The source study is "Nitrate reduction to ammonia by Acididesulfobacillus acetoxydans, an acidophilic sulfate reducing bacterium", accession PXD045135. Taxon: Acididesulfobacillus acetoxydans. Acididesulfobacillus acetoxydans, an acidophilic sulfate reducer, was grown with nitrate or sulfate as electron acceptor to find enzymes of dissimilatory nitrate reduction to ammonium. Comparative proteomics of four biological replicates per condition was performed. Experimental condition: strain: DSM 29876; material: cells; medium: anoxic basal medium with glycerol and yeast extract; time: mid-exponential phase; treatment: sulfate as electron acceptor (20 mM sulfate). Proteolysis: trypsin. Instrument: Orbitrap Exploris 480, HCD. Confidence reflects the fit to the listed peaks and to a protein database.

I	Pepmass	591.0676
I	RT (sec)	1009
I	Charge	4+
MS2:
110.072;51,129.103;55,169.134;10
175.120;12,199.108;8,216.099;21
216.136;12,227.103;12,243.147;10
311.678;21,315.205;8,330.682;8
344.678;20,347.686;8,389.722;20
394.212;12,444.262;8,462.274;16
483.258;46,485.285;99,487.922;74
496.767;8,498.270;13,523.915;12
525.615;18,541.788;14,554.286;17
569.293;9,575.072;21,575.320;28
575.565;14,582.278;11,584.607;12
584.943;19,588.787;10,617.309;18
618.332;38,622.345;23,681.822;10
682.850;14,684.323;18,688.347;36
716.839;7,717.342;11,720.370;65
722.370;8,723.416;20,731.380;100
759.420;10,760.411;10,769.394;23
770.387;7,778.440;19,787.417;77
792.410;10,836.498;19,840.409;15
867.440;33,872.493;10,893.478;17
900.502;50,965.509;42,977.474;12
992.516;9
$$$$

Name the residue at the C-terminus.
Arginine, R.

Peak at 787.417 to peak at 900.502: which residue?
Between the peaks lies a gap of 113.085, matching leucine or isoleucine (L/I), for which the residue mass is 113.084.

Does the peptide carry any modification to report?
Yes, namely oxidation on M4.

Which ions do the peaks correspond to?
110.072 is H immonium | 175.120 is y1 | 199.108 is PE-CO internal | 227.103 is PE internal | 243.147 is y4^2+ | 311.678 is y5^2+ | 344.678 is b6^2+ | 389.722 is y7^2+ | 394.212 is b7^2+ | 485.285 is y4 | 487.922 is y13^3+ | 496.767 is y9^2+ | 525.615 is y14^3+ | 554.286 is y10^2+ | 569.293 is PEKDV internal | 617.309 is b5 | 618.332 is y11^2+ | 622.345 is y5 | 682.850 is y12^2+ | 684.323 is PEKDVD internal | 688.347 is b6 | 722.370 is y13-H2O^2+ | 723.416 is b7-CH4SO | 731.380 is y13^2+ | 759.420 is a7 | 770.387 is b7-NH3 | 778.440 is y7 | 787.417 is b7 | 792.410 is b14^2+ | 836.498 is b8-CH4SO | 900.502 is b8

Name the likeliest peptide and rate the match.
  ERIM[Oxidation]AAVLPEKDVDGVHPVNR, probability 99%
Likely also present: VSKFPFSANGK (2+), giving 315.205 is b3 | 462.274 is b4 | 720.370 is y7 | 867.440 is y8